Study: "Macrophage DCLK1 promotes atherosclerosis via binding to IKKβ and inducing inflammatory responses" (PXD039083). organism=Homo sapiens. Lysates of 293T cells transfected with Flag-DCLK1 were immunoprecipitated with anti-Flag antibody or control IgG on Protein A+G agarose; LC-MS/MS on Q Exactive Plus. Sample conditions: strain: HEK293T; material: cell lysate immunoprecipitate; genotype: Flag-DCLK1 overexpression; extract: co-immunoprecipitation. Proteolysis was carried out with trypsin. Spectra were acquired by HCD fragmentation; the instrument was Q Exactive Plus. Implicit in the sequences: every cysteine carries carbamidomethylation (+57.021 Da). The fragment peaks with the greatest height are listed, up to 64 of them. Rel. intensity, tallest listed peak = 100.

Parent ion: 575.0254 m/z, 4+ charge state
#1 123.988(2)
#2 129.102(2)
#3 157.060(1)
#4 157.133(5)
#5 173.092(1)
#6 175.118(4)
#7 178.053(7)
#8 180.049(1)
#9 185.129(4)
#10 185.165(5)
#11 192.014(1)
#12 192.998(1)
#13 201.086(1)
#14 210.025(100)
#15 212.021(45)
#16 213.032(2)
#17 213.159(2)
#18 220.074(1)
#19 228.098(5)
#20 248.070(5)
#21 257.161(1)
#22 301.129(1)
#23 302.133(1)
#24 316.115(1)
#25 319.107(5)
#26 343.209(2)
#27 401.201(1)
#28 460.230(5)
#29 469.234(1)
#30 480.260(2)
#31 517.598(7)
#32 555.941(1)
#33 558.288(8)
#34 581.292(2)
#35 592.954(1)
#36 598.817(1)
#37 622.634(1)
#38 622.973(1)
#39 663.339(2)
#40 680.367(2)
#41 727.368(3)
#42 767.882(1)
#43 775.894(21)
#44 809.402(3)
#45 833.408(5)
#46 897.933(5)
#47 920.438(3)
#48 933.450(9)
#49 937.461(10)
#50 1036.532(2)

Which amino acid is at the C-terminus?
Arginine, R.

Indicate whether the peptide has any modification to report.
None.

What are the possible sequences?
- SCALAEDPQELRDGFQHPAR [very strong, 99%]

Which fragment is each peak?
mz,ion
175.12,y1
343.21,y3
598.82,y10 2+
663.34,y11 2+
727.37,y12 2+
775.89,y13 2+
517.60,y13 3+
833.41,y14 2+
555.94,y14 3+
897.93,y15 2+
933.45,y16 2+
622.63,y16 3+
248.07,b2
319.11,b3
220.07,a2
316.12,int AED
622.97,y16 3+ isotope

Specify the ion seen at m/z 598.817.
Ion y10 2+ is the peak at m/z 598.817: the last 10 residues (LRDGFQHPAR), charge 2+.

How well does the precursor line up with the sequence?
The m/z should be 575.0236 in theory, so the error is +3.1 ppm.